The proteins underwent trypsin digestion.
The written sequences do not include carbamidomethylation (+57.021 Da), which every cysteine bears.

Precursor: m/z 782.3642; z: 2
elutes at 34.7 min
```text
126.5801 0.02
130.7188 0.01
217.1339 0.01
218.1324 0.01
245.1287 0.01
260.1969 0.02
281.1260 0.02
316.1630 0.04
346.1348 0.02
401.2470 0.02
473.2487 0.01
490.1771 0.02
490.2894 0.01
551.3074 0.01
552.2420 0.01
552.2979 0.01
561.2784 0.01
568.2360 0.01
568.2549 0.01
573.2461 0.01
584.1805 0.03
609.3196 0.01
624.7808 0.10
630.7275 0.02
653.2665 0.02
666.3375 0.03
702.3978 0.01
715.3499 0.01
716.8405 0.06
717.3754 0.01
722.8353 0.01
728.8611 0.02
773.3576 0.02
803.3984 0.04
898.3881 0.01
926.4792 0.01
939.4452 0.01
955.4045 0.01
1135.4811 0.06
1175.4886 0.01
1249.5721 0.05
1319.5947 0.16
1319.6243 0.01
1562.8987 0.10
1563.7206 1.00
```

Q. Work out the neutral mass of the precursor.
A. (m/z − 1.00728) × 2 = 1562.714 Da.

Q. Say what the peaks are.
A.
ion	m/z
a2+	217.1339
b2+	245.1287
y2+	260.1969
b3+	316.1630
y4+	552.2979
y10++	568.2360
y5+	609.3196
y11++	624.7808
y6+	666.3375
y13++	716.8405
parent-H2O++	773.3576
y7+	803.3984
b8+	898.3881
b9+	955.4045
y10+	1135.4811
b11+	1175.4886
y12+	1319.5947
parent+	1563.7206

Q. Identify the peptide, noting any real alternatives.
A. {"MIALGCDHGGYELK": "99%"}

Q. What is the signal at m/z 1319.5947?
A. The peak at m/z 1319.5947 is y12+: the last 12 residues (ALGCDHGGYELK), charge 1+.

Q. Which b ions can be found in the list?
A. b2, b3, b8, b9 and b11.

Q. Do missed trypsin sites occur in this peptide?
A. There are none.

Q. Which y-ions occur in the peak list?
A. y2, y4, y5, y6, y7, y10, y11, y12 and y13.